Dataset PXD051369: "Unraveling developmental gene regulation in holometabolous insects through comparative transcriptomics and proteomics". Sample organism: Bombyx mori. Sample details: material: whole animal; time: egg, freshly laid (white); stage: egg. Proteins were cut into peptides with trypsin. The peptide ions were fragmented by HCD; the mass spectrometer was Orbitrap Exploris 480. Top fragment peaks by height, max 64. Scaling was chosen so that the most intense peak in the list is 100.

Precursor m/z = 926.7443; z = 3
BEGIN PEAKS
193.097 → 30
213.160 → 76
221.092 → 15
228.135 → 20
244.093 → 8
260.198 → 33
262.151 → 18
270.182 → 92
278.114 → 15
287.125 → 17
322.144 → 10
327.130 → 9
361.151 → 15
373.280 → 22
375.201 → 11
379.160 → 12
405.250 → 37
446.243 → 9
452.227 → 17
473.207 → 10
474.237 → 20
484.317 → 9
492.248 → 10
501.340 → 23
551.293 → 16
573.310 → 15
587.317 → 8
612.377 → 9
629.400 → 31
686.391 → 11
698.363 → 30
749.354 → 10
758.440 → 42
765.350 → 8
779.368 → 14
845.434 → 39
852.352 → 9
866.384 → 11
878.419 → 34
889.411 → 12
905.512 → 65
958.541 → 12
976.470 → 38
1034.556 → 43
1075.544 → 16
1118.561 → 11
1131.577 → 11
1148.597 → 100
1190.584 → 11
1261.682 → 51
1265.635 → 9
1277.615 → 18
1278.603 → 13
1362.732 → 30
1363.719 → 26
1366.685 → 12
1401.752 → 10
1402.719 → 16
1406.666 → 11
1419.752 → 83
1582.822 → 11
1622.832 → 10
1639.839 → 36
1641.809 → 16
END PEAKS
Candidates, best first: unidentified
Observed mass: 2777.211 Da